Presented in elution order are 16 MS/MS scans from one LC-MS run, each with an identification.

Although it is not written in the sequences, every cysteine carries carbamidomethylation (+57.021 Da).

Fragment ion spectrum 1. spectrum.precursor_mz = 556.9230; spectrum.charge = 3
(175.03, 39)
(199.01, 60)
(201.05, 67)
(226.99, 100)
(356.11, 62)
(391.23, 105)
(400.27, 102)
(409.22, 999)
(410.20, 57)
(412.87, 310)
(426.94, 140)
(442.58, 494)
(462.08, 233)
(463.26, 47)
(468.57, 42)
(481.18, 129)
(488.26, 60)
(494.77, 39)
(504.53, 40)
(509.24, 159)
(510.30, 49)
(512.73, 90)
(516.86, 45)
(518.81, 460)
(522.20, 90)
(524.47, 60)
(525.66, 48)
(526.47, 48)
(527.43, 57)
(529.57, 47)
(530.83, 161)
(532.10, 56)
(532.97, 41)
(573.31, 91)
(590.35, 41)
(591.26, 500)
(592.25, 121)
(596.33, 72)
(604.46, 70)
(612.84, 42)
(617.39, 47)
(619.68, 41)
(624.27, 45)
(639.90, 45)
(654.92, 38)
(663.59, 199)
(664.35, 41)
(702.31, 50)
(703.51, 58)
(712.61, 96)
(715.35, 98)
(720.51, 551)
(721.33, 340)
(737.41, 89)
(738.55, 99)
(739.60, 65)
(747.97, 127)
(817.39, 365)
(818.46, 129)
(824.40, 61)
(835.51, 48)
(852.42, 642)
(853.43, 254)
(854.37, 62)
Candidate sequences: {"DLDSRQHPEEASER": "confident, 99%"}
Matched peaks: 201.05 -> a2, 391.23 -> y3, 400.27 -> y7-H2O 2+, 409.22 -> y7 2+, 426.94 -> b7 2+ or b11 3+, 442.58 -> y11 3+, 481.18 -> y12 3+, 518.81 -> y13 3+, 530.83 -> b9-H2O 2+, 573.31 -> y5-H2O, 591.26 -> y5, 592.25 -> y5 iso1, 604.46 -> b10 2+, 639.90 -> b11 2+, 663.59 -> y11 2+, 702.31 -> y6-H2O, 715.35 -> b6, 720.51 -> y6 or y12 2+, 747.97 -> b13 2+, 817.39 -> y7, 818.46 -> y7 iso1, 852.42 -> b7, 853.43 -> b7 iso1

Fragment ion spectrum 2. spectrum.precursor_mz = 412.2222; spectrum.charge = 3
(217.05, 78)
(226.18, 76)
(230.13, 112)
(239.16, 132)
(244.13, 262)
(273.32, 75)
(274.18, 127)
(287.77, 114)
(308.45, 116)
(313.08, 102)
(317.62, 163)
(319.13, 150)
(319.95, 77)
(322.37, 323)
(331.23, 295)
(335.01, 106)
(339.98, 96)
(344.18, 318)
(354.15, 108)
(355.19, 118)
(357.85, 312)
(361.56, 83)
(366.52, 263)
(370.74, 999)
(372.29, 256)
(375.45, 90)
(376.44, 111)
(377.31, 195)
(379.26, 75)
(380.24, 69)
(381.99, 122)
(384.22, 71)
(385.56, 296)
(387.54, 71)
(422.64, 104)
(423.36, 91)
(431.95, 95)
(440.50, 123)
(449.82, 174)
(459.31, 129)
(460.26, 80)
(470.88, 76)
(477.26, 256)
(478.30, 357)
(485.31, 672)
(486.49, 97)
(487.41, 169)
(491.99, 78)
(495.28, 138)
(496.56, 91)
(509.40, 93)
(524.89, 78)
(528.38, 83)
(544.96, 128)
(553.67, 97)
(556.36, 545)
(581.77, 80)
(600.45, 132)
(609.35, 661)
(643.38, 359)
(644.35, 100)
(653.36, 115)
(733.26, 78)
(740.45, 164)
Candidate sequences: {"QAHTGPSALQPK": "confident, 99%"}
Matched peaks: 226.18 -> y2-H2O, 244.13 -> y2, 319.13 -> b3-H2O, 322.37 -> y6 2+, 355.19 -> y3-NH3, 370.74 -> y7 2+, 372.29 -> y3, 449.82 -> y9 2+, 477.26 -> b5-H2O, 485.31 -> y4, 486.49 -> y4 iso1, 495.28 -> b5, 496.56 -> b10 2+, 544.96 -> b11 2+ or y11-H2O 2+, 556.36 -> y5, 643.38 -> y6, 644.35 -> y6 iso1, 740.45 -> y7

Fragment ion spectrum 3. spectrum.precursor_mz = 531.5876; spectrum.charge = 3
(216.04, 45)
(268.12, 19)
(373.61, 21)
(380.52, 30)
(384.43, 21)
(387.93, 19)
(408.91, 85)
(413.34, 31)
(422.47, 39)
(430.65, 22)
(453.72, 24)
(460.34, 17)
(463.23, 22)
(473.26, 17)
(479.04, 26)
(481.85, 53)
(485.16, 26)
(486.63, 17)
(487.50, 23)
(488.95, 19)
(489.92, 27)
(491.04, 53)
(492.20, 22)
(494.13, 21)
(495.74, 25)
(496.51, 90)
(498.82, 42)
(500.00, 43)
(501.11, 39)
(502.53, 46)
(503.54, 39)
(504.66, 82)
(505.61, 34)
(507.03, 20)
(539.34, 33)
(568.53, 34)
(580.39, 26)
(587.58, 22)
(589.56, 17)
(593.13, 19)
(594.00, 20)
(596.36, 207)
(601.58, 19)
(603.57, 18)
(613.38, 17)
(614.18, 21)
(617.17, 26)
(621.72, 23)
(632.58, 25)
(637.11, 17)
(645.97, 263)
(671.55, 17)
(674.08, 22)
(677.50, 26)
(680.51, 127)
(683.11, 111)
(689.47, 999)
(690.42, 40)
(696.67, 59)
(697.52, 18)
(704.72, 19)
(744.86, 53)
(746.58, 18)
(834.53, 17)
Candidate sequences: {"SQSVNDSEGDTGKLR": "confident, 99%"}
Matched peaks: 216.04 -> b2, 481.85 -> y9 2+, 539.34 -> y10 2+, 596.36 -> y11 2+, 645.97 -> y12 2+, 680.51 -> y13-H2O 2+, 689.47 -> y6 or y13 2+

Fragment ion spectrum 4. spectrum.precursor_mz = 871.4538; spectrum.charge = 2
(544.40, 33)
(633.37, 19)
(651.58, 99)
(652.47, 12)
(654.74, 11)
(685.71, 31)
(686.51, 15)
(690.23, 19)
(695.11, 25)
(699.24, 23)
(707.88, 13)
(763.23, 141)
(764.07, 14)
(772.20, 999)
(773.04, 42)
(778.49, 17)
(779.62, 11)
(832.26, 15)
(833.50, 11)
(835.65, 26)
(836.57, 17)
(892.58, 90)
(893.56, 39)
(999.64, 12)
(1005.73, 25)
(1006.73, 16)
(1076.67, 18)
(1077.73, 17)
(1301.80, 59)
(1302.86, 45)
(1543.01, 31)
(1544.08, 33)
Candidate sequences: {"AQPGSPQALGGPHGPATAK": "confident, 99%"}
Matched peaks: 544.40 -> y6, 651.58 -> y14 2+, 695.11 -> y15 2+, 763.23 -> y17-H2O 2+ or b17 2+, 772.20 -> y17 2+, 778.49 -> y8, 779.62 -> y8 iso1, 835.65 -> y9, 836.57 -> y9 iso1, 892.58 -> y10, 893.56 -> y10 iso1, 1005.73 -> y11, 1006.73 -> y11 iso1, 1301.80 -> y14, 1302.86 -> y14 iso1, 1543.01 -> y17, 1544.08 -> y17 iso1

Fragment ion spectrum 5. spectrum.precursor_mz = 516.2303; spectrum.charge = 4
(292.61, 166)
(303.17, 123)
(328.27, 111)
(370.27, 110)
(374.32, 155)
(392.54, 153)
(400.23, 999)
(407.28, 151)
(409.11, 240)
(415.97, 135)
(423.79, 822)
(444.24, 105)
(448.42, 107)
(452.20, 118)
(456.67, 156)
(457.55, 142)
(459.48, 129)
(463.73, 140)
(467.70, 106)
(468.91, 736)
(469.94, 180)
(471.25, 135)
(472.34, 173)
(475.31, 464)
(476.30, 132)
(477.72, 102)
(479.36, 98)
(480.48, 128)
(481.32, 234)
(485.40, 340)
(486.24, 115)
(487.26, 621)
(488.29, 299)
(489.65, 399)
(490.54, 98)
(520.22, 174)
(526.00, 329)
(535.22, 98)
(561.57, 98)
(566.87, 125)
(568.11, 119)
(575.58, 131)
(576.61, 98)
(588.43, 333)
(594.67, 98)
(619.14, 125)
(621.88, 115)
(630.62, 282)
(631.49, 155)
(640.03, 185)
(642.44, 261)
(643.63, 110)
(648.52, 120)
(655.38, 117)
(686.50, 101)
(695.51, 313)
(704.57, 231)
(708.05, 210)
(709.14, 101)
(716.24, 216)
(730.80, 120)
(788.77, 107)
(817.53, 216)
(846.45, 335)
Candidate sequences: {"RGSGEPAEQSHFMEDGTAR": "fairly confident, 90%"}
Matched peaks: 328.27 -> b7 2+, 456.67 -> b9 2+, 487.26 -> b5, 526.00 -> y14 3+, 640.03 -> y11 2+, 642.44 -> b12 2+, 655.38 -> b7, 704.57 -> y12 2+, 708.05 -> b13 2+

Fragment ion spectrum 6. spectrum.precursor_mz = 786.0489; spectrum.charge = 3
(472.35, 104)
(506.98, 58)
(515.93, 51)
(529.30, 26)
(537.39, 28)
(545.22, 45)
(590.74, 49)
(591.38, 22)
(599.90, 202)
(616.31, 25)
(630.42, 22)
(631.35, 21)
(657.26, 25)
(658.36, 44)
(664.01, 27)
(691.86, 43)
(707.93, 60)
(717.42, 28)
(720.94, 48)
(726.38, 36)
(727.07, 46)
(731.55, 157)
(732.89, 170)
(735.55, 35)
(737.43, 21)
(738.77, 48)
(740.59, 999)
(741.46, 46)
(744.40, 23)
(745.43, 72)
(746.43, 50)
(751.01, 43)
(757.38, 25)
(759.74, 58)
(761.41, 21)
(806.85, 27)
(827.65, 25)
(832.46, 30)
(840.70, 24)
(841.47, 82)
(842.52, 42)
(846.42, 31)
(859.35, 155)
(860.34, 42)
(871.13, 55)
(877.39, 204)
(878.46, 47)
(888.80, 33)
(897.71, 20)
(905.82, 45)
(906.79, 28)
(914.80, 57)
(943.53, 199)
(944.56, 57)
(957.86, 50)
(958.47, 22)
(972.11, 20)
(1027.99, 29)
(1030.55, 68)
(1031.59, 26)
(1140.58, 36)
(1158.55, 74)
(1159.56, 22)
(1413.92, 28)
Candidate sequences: {"AAPTTSSSSSPPSPASPTSLNQGAR": "confident, 99%"}
Matched peaks: 472.35 -> y9 2+, 529.30 -> b6, 545.22 -> y5, 599.90 -> y12 2+, 616.31 -> b7, 658.36 -> y6, 691.86 -> y14 2+, 731.55 -> y15-H2O 2+, 740.59 -> y15 2+, 745.43 -> y7, 846.42 -> y8, 859.35 -> b10-H2O, 860.34 -> b10-H2O iso1, 871.13 -> y18 2+, 877.39 -> b10, 878.46 -> b10 iso1, 943.53 -> y9, 944.56 -> y9 iso1, 1030.55 -> y10, 1031.59 -> y10 iso1, 1140.58 -> b13-H2O, 1158.55 -> b13, 1159.56 -> b13 iso1

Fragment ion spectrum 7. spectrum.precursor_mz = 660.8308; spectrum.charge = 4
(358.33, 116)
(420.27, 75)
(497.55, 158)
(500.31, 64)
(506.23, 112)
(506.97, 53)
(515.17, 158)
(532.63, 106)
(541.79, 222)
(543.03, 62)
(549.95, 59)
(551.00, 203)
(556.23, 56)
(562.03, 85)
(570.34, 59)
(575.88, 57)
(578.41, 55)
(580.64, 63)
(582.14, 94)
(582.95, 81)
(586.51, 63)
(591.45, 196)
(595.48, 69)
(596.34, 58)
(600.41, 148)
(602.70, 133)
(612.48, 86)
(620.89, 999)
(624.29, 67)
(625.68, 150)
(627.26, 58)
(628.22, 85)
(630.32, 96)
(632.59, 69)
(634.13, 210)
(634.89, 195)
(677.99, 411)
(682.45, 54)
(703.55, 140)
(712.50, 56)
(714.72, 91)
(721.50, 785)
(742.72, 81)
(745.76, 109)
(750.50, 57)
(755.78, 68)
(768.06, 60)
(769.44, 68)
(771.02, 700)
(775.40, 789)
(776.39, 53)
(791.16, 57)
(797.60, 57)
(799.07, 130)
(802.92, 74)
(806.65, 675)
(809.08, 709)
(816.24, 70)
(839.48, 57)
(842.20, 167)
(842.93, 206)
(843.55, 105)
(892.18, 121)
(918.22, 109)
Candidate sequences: {"SRSQTPLSTAAVSSQDTASHGAPLDR": "fairly confident, 90%"}
Matched peaks: 500.31 -> y4, 515.17 -> b10 2+, 551.00 -> b11 2+, 600.41 -> b12 2+, 628.22 -> y6, 677.99 -> y13 2+, 721.50 -> y14 2+, 771.02 -> y15 2+ or y23 3+, 806.65 -> y16 2+, 809.08 -> b16 2+, 839.48 -> b8-H2O, 842.20 -> y17 2+

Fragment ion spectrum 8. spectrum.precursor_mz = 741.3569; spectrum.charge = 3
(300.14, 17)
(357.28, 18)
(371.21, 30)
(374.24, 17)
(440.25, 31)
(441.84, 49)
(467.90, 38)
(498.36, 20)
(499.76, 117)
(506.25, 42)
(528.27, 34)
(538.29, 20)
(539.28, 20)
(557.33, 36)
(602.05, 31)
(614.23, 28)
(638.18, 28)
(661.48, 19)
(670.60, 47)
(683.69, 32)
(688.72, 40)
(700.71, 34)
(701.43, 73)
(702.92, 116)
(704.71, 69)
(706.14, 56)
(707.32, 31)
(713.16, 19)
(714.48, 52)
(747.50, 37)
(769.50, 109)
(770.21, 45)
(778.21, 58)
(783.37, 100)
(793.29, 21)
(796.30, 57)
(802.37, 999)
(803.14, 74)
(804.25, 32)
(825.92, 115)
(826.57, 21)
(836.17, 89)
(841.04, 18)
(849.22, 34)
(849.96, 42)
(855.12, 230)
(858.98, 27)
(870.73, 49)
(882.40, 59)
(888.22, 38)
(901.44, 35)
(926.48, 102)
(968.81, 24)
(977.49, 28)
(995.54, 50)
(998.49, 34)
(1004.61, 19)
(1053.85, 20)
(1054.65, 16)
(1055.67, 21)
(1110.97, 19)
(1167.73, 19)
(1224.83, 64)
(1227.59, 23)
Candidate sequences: {"HISSSQELLGDGPPGPGSPM[+15.9949]SR": "fairly confident, 90%"}
Matched peaks: 499.76 -> y10 2+, 506.25 -> y4, 528.27 -> y11 2+, 614.23 -> y13 2+, 747.50 -> y7, 769.50 -> b7, 783.37 -> y16-NH3 2+ or y16-H2O 2+, 858.98 -> b18 2+, 882.40 -> b8, 901.44 -> y9, 995.54 -> b9, 998.49 -> y10, 1055.67 -> y11, 1167.73 -> b11, 1227.59 -> y13

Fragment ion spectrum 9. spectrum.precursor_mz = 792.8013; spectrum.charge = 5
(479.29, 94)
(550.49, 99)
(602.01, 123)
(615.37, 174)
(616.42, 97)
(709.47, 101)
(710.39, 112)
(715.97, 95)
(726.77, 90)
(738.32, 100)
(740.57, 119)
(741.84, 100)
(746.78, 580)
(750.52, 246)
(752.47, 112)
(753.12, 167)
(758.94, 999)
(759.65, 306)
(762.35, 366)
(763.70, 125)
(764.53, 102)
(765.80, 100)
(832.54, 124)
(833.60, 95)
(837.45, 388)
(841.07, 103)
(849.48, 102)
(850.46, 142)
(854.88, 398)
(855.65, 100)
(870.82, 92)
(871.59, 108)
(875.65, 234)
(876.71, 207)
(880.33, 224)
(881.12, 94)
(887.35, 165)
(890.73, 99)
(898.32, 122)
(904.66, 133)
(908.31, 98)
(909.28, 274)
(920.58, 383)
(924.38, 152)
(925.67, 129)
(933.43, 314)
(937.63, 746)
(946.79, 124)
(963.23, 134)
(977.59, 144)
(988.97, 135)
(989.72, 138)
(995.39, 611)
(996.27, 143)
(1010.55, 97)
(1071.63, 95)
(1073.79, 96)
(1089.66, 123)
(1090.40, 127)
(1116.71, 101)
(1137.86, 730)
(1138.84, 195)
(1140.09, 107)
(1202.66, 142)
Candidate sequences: {"DVNDTASFKPPEVASKPPGASLAGPKPVPQSQFSEHDK": "fairly confident, 90%"}
Matched peaks: 602.01 -> y10 2+, 615.37 -> y5, 758.94 -> y22 3+, 762.35 -> y6, 850.46 -> b8, 920.58 -> b28 3+, 977.59 -> y8, 1137.86 -> y22 2+, 1202.66 -> y10

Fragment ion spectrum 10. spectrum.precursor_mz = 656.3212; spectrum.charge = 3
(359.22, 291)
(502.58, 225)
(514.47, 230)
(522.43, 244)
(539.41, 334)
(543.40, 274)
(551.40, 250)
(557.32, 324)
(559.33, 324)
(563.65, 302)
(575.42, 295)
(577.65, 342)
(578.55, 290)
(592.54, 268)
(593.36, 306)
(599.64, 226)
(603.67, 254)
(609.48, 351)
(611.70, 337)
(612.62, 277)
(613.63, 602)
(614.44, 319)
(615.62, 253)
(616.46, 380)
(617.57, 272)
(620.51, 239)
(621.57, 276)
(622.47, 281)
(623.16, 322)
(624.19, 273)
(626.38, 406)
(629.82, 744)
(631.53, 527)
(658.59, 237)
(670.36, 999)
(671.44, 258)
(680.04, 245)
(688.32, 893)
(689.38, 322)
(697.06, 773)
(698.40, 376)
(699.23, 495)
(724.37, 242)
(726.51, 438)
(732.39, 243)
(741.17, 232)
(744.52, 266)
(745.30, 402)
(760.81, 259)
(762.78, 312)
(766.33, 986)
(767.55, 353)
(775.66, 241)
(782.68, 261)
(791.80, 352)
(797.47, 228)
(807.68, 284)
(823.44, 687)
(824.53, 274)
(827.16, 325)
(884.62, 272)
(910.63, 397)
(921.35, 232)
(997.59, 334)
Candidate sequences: {"SVTDTALPGQSSGPFYSPR": "confident, 98%"}
Matched peaks: 359.22 -> y3, 522.43 -> y4, 575.42 -> b6, 688.32 -> b7, 689.38 -> b7 iso1, 697.06 -> y13 2+, 732.39 -> y14 2+, 766.33 -> y6, 823.44 -> y7, 824.53 -> y7 iso1, 910.63 -> y8, 997.59 -> y9

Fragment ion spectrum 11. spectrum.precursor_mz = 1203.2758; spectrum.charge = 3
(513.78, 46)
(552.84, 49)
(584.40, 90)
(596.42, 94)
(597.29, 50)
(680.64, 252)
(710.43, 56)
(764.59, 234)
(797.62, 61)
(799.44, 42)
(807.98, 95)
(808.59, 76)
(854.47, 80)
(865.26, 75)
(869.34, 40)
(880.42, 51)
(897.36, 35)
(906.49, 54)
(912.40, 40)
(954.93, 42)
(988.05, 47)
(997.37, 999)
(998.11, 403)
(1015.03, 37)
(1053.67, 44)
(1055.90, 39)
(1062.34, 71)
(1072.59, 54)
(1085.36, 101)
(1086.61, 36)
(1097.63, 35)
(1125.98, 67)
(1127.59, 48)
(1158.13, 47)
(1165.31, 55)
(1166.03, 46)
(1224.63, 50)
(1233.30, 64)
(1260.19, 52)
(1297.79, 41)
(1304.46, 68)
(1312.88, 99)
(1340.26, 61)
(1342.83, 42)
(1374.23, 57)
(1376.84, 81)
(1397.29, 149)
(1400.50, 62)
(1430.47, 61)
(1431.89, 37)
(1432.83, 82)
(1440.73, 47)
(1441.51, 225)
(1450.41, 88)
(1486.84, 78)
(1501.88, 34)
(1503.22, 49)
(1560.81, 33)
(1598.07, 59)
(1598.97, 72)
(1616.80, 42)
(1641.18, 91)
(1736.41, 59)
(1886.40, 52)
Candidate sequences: {"[-17.0265]-QDALWISTSSAGTGGAEPPALSPAPASPARPVSPAPGR": "fairly confident, 90%"}
Matched peaks: 552.84 -> y11 2+, 584.40 -> y6, 596.42 -> y12 2+, 680.64 -> y14 2+, 710.43 -> b6, 764.59 -> y16 2+, 807.98 -> y17 2+, 880.42 -> b8-H2O, 997.37 -> y21 2+ or b21 2+, 1072.59 -> b10, 1233.30 -> y27 2+, 1397.29 -> y31-H2O 2+, 1486.84 -> b16

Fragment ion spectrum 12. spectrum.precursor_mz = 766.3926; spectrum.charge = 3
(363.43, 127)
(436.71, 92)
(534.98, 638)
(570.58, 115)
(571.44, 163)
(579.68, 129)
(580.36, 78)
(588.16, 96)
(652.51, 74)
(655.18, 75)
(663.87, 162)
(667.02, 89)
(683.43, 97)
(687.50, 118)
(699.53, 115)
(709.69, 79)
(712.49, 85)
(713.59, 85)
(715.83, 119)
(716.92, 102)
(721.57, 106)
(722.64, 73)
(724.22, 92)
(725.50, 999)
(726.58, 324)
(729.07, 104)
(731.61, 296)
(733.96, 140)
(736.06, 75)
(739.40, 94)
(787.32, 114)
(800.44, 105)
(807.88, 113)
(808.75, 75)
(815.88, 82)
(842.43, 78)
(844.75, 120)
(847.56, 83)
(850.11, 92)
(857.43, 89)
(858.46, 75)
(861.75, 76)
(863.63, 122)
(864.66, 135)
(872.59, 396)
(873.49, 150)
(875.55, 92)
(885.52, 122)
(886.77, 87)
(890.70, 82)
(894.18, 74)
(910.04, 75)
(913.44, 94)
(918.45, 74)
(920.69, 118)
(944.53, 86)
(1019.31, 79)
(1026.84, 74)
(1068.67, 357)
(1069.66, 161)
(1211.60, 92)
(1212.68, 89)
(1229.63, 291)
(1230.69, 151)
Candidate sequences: {"VSVWVQDTNEAPVFPENPLR": "fairly confident, 90%"}
Matched peaks: 363.43 -> y6 2+, 534.98 -> y9 2+, 570.58 -> y10 2+, 571.44 -> b5, 663.87 -> b12 2+, 699.53 -> b6, 725.50 -> y6, 726.58 -> y6 iso1, 787.32 -> b14 2+, 872.59 -> y7, 873.49 -> y7 iso1, 913.44 -> y16 2+, 1068.67 -> y9, 1069.66 -> y9 iso1, 1229.63 -> b11, 1230.69 -> b11 iso1

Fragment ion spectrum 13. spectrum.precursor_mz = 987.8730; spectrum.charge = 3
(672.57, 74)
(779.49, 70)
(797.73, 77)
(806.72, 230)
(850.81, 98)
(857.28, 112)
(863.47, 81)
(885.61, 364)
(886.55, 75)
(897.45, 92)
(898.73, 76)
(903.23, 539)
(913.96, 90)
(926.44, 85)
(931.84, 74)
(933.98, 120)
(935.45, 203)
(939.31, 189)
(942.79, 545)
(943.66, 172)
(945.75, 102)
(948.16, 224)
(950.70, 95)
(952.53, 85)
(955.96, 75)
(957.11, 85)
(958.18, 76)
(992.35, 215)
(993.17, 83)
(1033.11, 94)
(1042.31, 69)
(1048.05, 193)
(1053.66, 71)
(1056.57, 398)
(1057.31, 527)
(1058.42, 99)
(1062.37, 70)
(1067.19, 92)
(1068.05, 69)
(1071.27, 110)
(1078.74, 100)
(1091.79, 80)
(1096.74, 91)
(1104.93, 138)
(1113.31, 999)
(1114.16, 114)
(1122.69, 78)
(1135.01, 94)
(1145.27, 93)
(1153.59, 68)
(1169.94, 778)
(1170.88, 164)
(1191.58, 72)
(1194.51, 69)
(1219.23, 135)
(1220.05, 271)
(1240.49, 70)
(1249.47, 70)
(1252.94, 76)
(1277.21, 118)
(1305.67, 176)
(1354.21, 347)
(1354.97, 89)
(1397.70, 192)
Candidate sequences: {"APSPGDVLLEVNGTPVSGLTNRDTLAVIR": "confident, 99%"}
Matched peaks: 672.57 -> y6, 806.72 -> y15 2+, 857.28 -> y16 2+, 885.61 -> y17 2+, 942.79 -> y18 2+, 992.35 -> y19 2+, 1056.57 -> y20 2+, 1078.74 -> b11, 1113.31 -> y21 2+, 1169.94 -> y22 2+, 1219.23 -> y23 2+, 1249.47 -> b13, 1252.94 -> b25 2+, 1305.67 -> y25 2+, 1354.21 -> y26 2+, 1397.70 -> y13-H2O or y27 2+

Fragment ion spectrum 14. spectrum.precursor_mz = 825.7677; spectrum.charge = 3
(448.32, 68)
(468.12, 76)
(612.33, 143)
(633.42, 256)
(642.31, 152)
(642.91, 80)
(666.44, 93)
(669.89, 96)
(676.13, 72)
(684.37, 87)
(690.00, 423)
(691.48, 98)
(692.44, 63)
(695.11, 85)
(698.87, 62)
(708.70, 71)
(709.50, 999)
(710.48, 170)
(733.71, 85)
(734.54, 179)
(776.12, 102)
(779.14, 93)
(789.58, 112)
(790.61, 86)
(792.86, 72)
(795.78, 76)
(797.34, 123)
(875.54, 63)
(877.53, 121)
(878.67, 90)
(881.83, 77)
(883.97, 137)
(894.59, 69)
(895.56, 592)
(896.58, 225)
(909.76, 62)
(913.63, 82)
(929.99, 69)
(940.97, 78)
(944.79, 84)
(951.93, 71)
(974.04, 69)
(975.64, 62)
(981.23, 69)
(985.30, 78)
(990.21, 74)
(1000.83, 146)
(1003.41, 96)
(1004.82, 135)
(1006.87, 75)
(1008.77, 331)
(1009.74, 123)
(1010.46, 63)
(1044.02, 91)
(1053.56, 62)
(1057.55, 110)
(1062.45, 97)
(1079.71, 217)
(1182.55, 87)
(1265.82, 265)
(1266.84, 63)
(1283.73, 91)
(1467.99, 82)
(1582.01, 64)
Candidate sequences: {"[-17.0265]-QQLDSELQKETLAIWPHLSQK": "confident, 99%"}
Matched peaks: 448.32 -> y7 2+, 468.12 -> b4, 612.33 -> y5, 633.42 -> b11-H2O 2+, 642.31 -> b11 2+, 666.44 -> b6-H2O, 684.37 -> b6, 690.00 -> b12-H2O 2+, 691.48 -> y6-H2O, 698.87 -> b12 2+, 708.70 -> y18 3+, 709.50 -> y6, 710.48 -> y6 iso1, 734.54 -> b13 2+ or b19 3+, 776.12 -> y13 2+, 797.34 -> b7, 877.53 -> y7-H2O, 883.97 -> b15 2+, 895.56 -> y7, 1004.82 -> y17 2+, 1008.77 -> y8, 1009.74 -> y8 iso1, 1053.56 -> b9, 1057.55 -> b18 2+, 1062.45 -> y18 2+, 1079.71 -> y9, 1182.55 -> b10, 1283.73 -> b11, 1467.99 -> b13

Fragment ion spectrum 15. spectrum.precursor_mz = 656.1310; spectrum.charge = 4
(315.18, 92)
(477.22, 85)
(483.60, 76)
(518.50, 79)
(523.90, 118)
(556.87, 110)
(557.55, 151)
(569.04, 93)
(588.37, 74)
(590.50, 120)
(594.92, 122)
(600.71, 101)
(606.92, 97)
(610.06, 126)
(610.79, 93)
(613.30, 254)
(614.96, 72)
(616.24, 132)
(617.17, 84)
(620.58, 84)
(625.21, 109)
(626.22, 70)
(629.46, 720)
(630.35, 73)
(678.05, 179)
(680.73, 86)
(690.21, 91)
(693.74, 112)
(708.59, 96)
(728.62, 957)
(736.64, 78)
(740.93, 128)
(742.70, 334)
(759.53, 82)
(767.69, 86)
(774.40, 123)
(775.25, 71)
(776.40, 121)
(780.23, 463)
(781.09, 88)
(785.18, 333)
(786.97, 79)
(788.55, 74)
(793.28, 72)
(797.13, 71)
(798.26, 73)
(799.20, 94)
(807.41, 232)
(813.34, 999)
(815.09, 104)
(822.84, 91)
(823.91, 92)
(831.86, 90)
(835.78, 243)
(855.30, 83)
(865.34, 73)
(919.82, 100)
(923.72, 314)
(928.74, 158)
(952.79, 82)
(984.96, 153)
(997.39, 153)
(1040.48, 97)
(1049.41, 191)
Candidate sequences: {"ALVLKQLGETLTELKAHFPGLQSK": "confident, 99%"}
Matched peaks: 523.90 -> y14 3+, 629.46 -> y6, 630.35 -> y6 iso1, 678.05 -> y12 2+, 728.62 -> y13 2+, 742.70 -> y20 3+, 759.53 -> y7-NH3, 776.40 -> y7, 780.23 -> y21 3+, 785.18 -> y14 2+, 797.13 -> b22 3+, 813.34 -> y22 3+, 835.78 -> y15 2+, 855.30 -> b16 2+, 923.72 -> b17 2+, 928.74 -> y17 2+, 952.79 -> b9, 997.39 -> b18 2+, 1049.41 -> y19 2+

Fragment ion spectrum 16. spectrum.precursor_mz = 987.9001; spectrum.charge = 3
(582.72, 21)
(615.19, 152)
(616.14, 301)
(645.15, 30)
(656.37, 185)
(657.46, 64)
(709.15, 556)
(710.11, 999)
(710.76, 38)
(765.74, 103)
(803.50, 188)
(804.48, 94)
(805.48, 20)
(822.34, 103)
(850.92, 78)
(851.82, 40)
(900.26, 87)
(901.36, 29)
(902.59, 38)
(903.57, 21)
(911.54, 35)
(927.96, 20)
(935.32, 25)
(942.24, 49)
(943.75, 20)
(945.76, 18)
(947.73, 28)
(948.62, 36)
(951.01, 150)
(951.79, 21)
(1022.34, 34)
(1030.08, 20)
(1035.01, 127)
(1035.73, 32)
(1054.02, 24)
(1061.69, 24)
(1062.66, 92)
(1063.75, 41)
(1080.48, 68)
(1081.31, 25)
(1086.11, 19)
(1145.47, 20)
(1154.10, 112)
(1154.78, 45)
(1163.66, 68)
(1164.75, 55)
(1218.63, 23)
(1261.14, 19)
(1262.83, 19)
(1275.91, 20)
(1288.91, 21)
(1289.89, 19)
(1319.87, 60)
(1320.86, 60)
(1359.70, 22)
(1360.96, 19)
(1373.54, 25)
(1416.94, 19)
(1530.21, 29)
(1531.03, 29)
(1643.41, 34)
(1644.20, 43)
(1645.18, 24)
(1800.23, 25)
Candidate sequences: {"[-17.0265]-QISLPAKLINGGIAGLIGVTCVFPIDLAK": "fairly confident, 90%"}
Matched peaks: 645.15 -> b13 2+, 656.37 -> y6, 657.46 -> y6 iso1, 709.15 -> b15 2+, 765.74 -> b16 2+, 803.50 -> y7, 804.48 -> y7 iso1, 822.34 -> b17 2+, 900.26 -> b19 2+, 902.59 -> y8, 903.57 -> y8 iso1, 947.73 -> b9, 1061.69 -> b10, 1062.66 -> y9, 1063.75 -> y9 iso1, 1080.48 -> b22 2+, 1154.10 -> b23 2+, 1163.66 -> y10, 1164.75 -> y10 iso1, 1288.91 -> b13, 1289.89 -> b13 iso1, 1319.87 -> y12, 1320.86 -> y12 iso1, 1359.70 -> b14, 1416.94 -> b15

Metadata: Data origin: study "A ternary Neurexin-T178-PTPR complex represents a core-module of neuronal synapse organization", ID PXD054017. Species listed for the study: Mus musculus and Rattus norvegicus. Experimental condition: material: brain membrane fraction; treatment: affinity purification with anti-RTN4R; method: Orbitrap Elite, CID top10. For digestion, trypsin was used. Low-resolution MS/MS; allow 0.5 m/z on fragment masses.